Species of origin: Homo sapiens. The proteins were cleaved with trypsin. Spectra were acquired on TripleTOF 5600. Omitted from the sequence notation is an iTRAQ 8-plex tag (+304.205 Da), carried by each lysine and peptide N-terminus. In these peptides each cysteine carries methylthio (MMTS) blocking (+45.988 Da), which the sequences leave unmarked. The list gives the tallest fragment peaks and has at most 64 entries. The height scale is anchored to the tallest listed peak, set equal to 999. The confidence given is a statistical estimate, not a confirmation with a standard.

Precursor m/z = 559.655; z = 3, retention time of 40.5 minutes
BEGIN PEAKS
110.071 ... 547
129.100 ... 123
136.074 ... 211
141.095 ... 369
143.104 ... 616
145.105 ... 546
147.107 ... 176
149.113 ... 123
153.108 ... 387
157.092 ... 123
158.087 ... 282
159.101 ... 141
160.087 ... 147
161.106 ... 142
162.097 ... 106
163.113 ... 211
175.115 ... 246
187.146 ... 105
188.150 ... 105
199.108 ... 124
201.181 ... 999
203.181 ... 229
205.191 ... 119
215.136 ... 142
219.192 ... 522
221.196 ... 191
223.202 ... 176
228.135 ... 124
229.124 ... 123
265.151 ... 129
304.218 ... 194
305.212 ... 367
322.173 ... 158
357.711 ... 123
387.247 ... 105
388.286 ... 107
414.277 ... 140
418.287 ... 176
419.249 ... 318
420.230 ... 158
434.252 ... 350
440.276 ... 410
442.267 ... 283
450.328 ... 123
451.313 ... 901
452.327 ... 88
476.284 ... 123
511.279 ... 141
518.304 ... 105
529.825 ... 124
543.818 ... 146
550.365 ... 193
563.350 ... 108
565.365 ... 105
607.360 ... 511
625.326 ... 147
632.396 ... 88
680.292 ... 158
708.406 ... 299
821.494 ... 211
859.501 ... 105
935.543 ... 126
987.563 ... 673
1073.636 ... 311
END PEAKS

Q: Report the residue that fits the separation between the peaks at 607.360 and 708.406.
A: The observed gap, 101.046, agrees with the residue mass of threonine (T), 101.048.

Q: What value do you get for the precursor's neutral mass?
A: 1675.943 Da, calculated as (m/z − 1.00728) × 3.

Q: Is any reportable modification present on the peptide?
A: Nope.

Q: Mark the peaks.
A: y5 at 607.360, y6 at 708.406, y7 at 821.494, y8 at 935.543, b1 at 442.267, b2 2+ at 265.151, b3 2+ at 322.173, b3-H2O at 625.326, a1 at 414.277, imm H at 110.071, tag ion at 305.212

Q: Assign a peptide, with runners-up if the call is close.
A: HSNVNLTIFTAR, probability 90%

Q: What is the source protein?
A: DNA dC->dU-editing enzyme APOBEC-3D (APOBEC3D, Q96AK3), residues 307 to 318 (other genes whose proteins hold it: 2).